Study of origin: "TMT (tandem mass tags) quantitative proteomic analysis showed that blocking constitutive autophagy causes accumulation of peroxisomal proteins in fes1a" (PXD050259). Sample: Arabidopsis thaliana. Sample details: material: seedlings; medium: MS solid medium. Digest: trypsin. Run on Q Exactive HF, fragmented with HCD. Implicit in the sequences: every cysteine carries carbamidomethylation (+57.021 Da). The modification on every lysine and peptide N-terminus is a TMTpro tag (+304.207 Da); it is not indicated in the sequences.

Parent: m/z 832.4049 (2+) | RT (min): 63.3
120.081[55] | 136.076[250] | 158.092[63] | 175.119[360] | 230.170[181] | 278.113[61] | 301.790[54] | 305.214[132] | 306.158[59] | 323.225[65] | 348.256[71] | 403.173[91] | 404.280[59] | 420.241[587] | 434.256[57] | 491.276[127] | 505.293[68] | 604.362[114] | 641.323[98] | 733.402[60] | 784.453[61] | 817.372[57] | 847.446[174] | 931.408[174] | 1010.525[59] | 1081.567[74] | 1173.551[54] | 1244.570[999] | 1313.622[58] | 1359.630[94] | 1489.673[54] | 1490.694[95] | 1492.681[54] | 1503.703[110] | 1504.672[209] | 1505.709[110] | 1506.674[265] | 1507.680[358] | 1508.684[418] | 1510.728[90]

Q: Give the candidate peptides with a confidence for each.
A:
* N[Deamidated]ALENYAYNMR, 99%

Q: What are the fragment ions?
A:
  136.076 immonium Y
  158.092 y1-NH3+
  175.119 y1+
  278.113 int. NY
  305.214 whole tag
  306.158 y2+
  403.173 y3-NH3+
  420.241 b1+
  491.276 b2+
  604.362 b3+
  733.402 b4+
  817.372 y6+
  847.446 b5+
  931.408 y7+
  1010.525 b6+
  1081.567 b7+
  1173.551 y9+
  1244.570 y10+
  1489.673 b10+

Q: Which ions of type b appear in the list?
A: b1, b2, b3, b4, b5, b6, b7 and b10.

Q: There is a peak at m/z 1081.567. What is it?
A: Assignment for m/z 1081.567: b7+, i.e. the first 7 residues (NALENYA), charge 1+.

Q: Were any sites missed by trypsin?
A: No missed cleavages.

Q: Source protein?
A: Heat shock 70 kDa protein 3 (HSP70-3, O65719), residues 546 to 556 (not unique: other genes encoding it, 5).